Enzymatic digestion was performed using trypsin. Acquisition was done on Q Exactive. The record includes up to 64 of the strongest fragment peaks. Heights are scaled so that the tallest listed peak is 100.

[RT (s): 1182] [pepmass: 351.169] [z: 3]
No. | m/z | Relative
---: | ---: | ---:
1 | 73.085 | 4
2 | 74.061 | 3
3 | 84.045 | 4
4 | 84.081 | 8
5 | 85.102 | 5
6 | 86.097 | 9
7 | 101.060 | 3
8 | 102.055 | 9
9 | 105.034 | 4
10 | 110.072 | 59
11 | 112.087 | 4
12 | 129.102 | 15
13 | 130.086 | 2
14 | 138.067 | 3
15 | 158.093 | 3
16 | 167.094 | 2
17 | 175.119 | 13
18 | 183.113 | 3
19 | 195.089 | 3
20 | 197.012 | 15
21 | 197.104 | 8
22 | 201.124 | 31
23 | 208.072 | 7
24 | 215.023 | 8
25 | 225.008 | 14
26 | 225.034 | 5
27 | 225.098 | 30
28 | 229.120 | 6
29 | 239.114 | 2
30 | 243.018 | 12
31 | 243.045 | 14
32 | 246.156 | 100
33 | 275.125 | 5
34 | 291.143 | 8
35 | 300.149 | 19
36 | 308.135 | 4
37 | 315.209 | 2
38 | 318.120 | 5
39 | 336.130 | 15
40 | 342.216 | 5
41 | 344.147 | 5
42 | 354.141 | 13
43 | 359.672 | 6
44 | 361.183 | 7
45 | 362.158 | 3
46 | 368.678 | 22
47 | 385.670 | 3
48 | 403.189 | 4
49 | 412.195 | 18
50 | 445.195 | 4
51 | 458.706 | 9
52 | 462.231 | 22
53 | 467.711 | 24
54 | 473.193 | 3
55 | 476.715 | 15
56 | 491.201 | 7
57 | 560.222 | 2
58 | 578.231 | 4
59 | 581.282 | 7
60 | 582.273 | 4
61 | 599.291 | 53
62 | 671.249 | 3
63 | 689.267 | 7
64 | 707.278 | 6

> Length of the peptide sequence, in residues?
It contains 9 residues.

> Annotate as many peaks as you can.
175.119 y1 +R
246.156 y2 +A
361.183 y3 +D
462.231 y4 +T
599.291 y5 +H
300.149 y5 2+
368.678 y6 2+ +H
412.195 y7 2+ +S
476.715 y8 2+ +E
229.120 b2 +VE
158.093 y1-NH3
581.282 y5-H2O
291.143 y5-H2O 2+
359.672 y6-H2O 2+
403.189 y7-H2O 2+
467.711 y8-H2O 2+
201.124 a2
197.104 SH-CO internal
225.098 SH internal
239.114 HT internal
275.125 HH internal
336.130 ESH-H2O internal
344.147 SHH-H2O internal
354.141 ESH internal
362.158 SHH internal
491.201 ESHH internal
74.061 imm. T
84.045 imm. E-H2O
102.055 imm. E
110.072 imm. H
112.087 imm. R-NH3

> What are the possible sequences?
VESHHTDAR
Certainty: confident
Also possible: none close

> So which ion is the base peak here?
m/z: 246.156 | Ion: y2 | Description: the last 2 residues (AR), charge 1+

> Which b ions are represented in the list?
b2.